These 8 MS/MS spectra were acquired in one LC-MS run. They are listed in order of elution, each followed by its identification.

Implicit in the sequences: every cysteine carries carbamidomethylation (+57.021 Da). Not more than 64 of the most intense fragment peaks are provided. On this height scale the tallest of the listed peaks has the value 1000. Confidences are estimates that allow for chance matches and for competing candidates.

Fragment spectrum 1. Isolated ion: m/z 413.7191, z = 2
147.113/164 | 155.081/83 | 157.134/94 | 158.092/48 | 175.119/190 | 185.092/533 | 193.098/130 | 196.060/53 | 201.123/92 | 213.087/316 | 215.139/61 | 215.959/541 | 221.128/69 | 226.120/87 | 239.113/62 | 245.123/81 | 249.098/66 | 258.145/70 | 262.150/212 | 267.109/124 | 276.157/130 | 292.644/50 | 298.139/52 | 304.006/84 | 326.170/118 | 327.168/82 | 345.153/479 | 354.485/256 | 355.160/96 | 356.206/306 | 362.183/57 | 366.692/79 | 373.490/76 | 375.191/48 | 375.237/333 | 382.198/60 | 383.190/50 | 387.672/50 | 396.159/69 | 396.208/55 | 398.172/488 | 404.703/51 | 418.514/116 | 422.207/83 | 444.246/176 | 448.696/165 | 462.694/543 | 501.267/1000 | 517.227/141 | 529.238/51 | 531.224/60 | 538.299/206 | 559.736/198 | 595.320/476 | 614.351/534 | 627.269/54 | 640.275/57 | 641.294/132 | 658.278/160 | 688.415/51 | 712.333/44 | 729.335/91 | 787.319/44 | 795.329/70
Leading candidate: DPLGPAEK - very strong
Marked peaks:
147.113 → y(1)
276.157 → y(2)
444.246 → y(4)
501.267 → y(5)
614.351 → y(6)
356.206 → y(7)++
213.087 → b(2)
326.170 → b(3)
383.190 → b(4)
258.145 → y(2)-H2O
185.092 → a(2)
226.120 → int GPA
298.139 → int PAE
355.160 → int GPAE

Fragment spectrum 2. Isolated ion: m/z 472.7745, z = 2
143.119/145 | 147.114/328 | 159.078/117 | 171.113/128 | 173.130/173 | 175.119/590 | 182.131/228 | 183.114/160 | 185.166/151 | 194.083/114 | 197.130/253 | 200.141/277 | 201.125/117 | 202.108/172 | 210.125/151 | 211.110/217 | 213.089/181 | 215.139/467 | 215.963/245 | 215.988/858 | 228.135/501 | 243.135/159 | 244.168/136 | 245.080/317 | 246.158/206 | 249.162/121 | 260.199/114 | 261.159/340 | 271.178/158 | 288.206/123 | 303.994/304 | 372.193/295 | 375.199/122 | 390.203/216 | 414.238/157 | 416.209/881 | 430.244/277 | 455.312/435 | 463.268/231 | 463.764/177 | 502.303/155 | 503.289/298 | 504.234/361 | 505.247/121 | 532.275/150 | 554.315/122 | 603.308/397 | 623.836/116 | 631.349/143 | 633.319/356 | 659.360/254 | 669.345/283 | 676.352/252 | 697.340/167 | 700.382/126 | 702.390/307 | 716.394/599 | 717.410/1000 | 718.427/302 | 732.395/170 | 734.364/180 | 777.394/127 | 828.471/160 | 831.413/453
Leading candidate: VQTLIENK - very strong
Marked peaks:
147.114 → y(1)
261.159 → y(2)
390.203 → y(3)
503.289 → y(4)
717.410 → y(6)
228.135 → b(2)
372.193 → y(3)-H2O
414.238 → y(7)-H2O++
210.125 → b(2)-H2O
211.110 → b(2)-NH3
200.141 → a(2)

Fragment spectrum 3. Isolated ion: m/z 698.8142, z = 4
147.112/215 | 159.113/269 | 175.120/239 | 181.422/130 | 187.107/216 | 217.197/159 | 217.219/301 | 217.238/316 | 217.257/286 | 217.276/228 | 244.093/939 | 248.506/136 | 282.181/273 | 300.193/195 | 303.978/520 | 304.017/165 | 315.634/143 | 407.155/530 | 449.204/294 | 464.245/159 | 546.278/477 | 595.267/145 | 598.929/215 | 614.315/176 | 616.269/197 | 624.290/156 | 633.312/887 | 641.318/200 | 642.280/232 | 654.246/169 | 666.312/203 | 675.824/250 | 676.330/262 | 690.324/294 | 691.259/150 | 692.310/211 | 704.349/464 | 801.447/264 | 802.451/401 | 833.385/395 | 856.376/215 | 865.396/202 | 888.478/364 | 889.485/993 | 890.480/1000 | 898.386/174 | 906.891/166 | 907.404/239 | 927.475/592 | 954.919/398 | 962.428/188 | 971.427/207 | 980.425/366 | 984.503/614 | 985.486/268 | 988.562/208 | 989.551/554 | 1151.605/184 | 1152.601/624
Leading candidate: WENSHPDEVHVASGPSTEEASGWQR - strong
Marked peaks:
175.120 → y(1)
546.278 → y(4)
633.312 → y(5)
704.349 → y(6)
833.385 → y(7)
962.428 → y(8)
624.290 → y(11)++
616.269 → b(10)++
865.396 → b(16)++
980.425 → b(18)++
692.310 → b(12)-H2O++
856.376 → b(16)-H2O++
906.891 → b(17)-H2O++
907.404 → b(17)-NH3++
971.427 → b(18)-H2O++

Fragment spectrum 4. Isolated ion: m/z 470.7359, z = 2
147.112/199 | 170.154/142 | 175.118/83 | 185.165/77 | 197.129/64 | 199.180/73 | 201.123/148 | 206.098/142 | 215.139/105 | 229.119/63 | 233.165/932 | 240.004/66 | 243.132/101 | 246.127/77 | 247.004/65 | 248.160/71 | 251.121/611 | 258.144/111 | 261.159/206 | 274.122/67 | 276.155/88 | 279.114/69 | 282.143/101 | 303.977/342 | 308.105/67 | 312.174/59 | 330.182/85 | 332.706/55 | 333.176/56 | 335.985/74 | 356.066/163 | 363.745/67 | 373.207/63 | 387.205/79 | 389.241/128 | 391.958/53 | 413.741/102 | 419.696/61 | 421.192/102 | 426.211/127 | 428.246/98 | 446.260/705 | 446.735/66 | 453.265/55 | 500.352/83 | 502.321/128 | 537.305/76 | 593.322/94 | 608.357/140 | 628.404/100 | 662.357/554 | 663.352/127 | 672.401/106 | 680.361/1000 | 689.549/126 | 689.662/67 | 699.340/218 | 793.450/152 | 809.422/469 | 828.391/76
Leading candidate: MFCLIEK - very strong
Marked peaks:
147.112 → y(1)
276.155 → y(2)
389.241 → y(3)
502.321 → y(4)
662.357 → y(5)
809.422 → y(6)
279.114 → b(2)
258.144 → y(2)-H2O
251.121 → a(2)
387.205 → int CLI
421.192 → int FCL

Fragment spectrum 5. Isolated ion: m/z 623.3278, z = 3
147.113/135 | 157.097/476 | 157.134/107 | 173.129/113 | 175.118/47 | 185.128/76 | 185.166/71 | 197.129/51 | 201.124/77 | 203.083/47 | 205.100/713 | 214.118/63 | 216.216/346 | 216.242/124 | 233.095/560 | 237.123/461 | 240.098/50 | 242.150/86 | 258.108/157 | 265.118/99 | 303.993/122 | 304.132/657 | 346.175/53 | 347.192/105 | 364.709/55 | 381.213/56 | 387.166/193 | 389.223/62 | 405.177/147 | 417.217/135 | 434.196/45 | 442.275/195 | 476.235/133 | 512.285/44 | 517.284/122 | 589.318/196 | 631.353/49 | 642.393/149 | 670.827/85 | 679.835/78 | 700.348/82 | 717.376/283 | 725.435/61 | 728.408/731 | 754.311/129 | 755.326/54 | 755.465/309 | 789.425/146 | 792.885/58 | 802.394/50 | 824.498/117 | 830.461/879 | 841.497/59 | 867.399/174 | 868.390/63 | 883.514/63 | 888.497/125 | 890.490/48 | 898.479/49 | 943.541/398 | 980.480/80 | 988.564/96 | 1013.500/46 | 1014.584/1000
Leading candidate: EHSNTANIIVM(+15.99)SLPVAR - strong
Marked peaks:
175.118 → y(1)
442.275 → y(4)
642.393 → y(6)
789.425 → y(7)
888.497 → y(8)
754.311 → b(7)
867.399 → b(8)
434.196 → b(8)++
980.480 → b(9)
824.498 → y(8)-CH4SO
Another precursor seems to contribute: TMAILQIEAEK, 2+, precursor 623.84. Ions: y(1) 147.113, b(2) 233.095, b(3) 304.132, y(3) 347.192, b(4) 417.217, y(4) 476.235, y(5) 589.318, y(6) 717.376, y(7) 830.461, y(8) 943.541, y(9) 1014.584

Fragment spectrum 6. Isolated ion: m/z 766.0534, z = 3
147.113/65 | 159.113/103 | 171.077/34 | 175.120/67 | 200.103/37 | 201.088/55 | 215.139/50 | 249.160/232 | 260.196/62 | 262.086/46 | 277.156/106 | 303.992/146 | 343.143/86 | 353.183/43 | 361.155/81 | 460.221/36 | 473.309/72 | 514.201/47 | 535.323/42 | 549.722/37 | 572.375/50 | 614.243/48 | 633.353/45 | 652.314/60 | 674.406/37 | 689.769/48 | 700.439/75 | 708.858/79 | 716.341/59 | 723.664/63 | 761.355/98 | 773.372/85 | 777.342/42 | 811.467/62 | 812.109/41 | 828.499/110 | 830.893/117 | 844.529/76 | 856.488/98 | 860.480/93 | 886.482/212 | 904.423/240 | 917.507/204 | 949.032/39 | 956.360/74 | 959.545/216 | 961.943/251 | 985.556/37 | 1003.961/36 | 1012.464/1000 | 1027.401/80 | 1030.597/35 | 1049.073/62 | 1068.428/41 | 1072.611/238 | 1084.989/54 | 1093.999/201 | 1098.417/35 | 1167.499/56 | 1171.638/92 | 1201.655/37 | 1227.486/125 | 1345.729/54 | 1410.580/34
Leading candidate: TSDAGQM(+15.99)FDVVVIGGGISGLSAAK - strong
Marked peaks:
147.113 → y(1)
633.353 → y(7)
860.480 → y(10)
917.507 → y(11)
1030.597 → y(12)
1068.428 → b(10)
1167.499 → b(11)
171.077 → b(2)-H2O

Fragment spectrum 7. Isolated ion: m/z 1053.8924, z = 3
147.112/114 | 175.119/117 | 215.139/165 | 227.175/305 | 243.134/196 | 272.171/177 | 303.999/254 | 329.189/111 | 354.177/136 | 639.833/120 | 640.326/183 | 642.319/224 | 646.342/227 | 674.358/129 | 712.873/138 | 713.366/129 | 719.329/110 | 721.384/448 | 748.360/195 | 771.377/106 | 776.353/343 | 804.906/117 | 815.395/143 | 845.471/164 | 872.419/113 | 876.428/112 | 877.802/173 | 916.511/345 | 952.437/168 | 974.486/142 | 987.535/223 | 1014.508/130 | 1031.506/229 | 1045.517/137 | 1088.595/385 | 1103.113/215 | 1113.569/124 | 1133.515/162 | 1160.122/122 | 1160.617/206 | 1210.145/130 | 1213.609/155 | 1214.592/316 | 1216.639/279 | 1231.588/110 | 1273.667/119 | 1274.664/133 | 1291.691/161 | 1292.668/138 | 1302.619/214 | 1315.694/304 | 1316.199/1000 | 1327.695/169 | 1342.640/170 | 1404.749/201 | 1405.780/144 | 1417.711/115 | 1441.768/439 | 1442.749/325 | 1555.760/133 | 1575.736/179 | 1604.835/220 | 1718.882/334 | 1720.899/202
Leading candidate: LLIPDRDPLEEIAENPQQTAANSAAELLK - strong
Marked peaks:
147.112 → y(1)
845.471 → y(8)
916.511 → y(9)
987.535 → y(10)
1088.595 → y(11)
1216.639 → y(12)
1441.768 → y(14)
721.384 → y(14)++
227.175 → b(2)
1291.691 → b(11)
646.342 → b(11)++
1404.749 → b(12)
1604.835 → b(14)
1718.882 → b(15)
1327.695 → y(13)-NH3
712.873 → y(14)-NH3++
1273.667 → b(11)-H2O
1274.664 → b(11)-NH3
1113.569 → b(20)-H2O++
354.177 → int PQQ

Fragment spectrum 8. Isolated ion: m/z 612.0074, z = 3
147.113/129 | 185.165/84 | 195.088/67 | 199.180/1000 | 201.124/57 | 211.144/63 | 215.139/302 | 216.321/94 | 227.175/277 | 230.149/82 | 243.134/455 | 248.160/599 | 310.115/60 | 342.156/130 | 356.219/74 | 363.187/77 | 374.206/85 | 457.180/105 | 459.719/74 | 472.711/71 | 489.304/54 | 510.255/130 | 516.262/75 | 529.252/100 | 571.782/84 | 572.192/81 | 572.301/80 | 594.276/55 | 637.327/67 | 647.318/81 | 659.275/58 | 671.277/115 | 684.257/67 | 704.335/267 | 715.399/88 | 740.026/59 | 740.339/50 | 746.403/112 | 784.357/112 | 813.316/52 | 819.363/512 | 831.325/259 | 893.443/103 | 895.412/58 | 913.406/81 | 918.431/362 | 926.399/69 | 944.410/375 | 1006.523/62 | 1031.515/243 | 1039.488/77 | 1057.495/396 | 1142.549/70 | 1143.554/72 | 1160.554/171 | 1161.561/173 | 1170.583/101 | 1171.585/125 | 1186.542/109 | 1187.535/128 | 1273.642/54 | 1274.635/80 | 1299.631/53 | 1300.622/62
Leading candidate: IEVPLYLLM(+15.99)EQTQLK - strong
Marked peaks:
147.113 → y(1)
489.304 → y(4)
746.403 → y(6)
893.443 → y(7)
1006.523 → y(8)
243.134 → b(2)
715.399 → b(6)
215.139 → a(2)
Another precursor seems to contribute: LLFGHSTEGDILELVDGHFDTK, 4+, precursor 611.56. Ions: b(2) 227.175, y(2) 248.160, y(3) 363.187, y(4) 510.255, y(5) 647.318, y(6) 704.335, y(7) 819.363, y(8) 918.431, y(9) 1031.515, b(10) 1057.495, y(10) 1160.554, b(11) 1170.583, y(11) 1273.642

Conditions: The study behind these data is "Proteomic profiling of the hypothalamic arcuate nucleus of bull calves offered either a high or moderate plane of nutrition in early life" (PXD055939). The sample analysed here came from Bos taurus. Sample conditions: material: hypothalamic arcuate nucleus. The protease here was trypsin. Fragmentation was carried out by HCD, with Q Exactive HF as the instrument.